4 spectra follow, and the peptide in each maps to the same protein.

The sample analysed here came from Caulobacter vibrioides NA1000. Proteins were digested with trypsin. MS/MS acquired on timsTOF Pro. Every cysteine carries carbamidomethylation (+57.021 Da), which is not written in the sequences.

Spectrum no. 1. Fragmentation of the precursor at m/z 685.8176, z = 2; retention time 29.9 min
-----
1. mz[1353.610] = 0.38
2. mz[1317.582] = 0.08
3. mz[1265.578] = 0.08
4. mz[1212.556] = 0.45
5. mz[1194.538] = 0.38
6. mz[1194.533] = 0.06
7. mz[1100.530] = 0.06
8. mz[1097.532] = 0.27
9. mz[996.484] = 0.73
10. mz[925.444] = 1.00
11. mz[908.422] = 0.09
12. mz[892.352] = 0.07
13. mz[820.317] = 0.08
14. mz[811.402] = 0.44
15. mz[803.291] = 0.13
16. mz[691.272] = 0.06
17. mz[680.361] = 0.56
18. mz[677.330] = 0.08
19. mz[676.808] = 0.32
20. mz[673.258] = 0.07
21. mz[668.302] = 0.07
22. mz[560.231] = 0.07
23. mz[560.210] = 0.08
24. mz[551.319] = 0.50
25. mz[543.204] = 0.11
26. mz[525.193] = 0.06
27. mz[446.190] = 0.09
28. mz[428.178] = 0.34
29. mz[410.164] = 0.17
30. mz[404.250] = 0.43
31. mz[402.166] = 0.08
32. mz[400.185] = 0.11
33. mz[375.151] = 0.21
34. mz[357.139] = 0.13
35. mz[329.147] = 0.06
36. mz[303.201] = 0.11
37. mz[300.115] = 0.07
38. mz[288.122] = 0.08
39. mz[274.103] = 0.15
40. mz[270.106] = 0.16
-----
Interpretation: SADTANMEFTVGK
Confidence: 99%
Alternative assignments: none
What each peak is:
  303.201 y3
  404.250 y4
  551.319 y5
  680.361 y6
  811.402 y7
  925.444 y8
  996.484 y9
  1097.532 y10
  1212.556 y11
  274.103 b3
  375.151 b4
  446.190 b5
  560.231 b6
  691.272 b7
  820.317 b8
  908.422 y8-NH3
  1194.538 y11-H2O
  1265.578 y12-H2O
  357.139 b4-H2O
  428.178 b5-H2O
  543.204 b6-NH3
  673.258 b7-H2O
  803.291 b8-NH3
  676.808 parent-H2O 2+

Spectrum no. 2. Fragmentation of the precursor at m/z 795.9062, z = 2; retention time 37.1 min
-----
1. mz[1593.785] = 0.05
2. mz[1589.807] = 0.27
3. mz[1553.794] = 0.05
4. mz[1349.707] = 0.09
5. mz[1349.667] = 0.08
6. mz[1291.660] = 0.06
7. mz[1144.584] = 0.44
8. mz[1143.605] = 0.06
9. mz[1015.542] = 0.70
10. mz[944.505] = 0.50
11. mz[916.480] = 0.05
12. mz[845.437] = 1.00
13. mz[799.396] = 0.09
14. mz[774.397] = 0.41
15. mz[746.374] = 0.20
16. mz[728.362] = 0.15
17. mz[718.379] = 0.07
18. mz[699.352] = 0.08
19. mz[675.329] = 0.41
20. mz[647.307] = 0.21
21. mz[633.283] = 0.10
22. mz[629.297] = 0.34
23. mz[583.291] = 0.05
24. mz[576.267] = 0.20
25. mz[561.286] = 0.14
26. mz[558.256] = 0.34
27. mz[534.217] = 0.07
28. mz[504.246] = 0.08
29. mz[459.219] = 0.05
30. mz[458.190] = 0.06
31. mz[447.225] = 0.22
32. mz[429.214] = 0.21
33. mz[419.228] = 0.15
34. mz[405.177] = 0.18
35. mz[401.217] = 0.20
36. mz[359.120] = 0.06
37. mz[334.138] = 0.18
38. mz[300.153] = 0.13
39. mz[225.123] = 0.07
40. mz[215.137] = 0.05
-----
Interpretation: EIGFEAVAVNEDVAK
Confidence: 99%
Alternative assignments: none
What each peak is:
  561.286 y5
  675.329 y6
  774.397 y7
  845.437 y8
  944.505 y9
  1015.542 y10
  1144.584 y11
  1291.660 y12
  300.153 b3
  447.225 b4
  576.267 b5
  647.307 b6
  746.374 b7
  916.480 b9
  225.123 b2-H2O
  429.214 b4-H2O
  558.256 b5-H2O
  629.297 b6-H2O
  728.362 b7-H2O
  799.396 b8-H2O
  215.137 a2
  419.228 a4
  718.379 a7
  334.138 internal-GFE
  359.120 internal-NED
  405.177 internal-GFEA
  458.190 internal-VNED

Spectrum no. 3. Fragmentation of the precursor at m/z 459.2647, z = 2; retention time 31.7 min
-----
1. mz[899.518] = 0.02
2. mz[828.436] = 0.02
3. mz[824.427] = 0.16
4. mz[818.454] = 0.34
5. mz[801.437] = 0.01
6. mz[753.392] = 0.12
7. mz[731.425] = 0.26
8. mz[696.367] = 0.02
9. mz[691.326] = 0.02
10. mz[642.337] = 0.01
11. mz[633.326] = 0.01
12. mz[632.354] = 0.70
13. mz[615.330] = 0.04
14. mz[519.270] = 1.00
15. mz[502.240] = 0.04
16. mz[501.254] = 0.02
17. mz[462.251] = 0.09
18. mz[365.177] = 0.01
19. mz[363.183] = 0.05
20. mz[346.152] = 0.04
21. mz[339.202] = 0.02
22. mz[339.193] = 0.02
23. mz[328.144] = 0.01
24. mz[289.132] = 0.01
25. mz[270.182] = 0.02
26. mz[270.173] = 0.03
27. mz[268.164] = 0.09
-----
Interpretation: VSVIGVGMR
Confidence: 99%
Alternative assignments: none
What each peak is:
  363.183 y3
  462.251 y4
  519.270 y5
  632.354 y6
  731.425 y7
  818.454 y8
  289.132 y2-NH3
  346.152 y3-NH3
  502.240 y5-NH3
  615.330 y6-NH3
  801.437 y8-NH3
  268.164 b3-H2O
  270.182 internal-VIG

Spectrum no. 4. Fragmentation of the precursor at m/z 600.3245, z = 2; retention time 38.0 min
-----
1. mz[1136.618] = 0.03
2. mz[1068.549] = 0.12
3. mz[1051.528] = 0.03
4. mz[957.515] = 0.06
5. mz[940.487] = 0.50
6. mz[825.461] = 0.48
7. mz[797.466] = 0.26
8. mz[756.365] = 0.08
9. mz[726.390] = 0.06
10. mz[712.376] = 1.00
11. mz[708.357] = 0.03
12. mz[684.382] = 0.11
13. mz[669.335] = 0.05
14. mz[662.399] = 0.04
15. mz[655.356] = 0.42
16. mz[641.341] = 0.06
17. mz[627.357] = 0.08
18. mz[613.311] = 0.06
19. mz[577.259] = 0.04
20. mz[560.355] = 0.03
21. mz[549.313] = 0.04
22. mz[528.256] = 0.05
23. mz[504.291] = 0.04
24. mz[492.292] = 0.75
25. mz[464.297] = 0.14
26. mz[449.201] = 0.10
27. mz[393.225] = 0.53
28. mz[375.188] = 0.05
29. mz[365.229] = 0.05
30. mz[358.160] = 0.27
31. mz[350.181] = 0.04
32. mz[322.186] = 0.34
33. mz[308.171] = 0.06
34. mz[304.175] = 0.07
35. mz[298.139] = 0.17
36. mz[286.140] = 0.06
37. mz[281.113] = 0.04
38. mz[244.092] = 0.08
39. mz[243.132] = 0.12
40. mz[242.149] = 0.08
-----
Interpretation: ALHAVYGLDQL
Confidence: 99%
Alternative assignments: none
What each peak is:
  375.188 y3
  708.357 y6
  322.186 b3
  393.225 b4
  492.292 b5
  655.356 b6
  712.376 b7
  825.461 b8
  940.487 b9
  1068.549 b10
  242.149 y2-H2O
  243.132 y2-NH3
  358.160 y3-NH3
  304.175 b3-H2O
  1051.528 b10-NH3
  365.229 a4
  464.297 a5
  627.357 a6
  684.382 a7
  797.466 a8
  244.092 internal-DQ
  286.140 internal-GLD
  308.171 internal-HAV
  449.201 internal-YGLD

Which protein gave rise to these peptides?
Aspartokinase (CCNA_00886, A0A0H3C6R1).

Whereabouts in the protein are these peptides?
SADTANMEFTVGK (309-321), EIGFEAVAVNEDVAK (337-351), VSVIGVGMR (352-360), ALHAVYGLDQL (405-415).

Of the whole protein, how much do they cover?
48/415 residues (12%).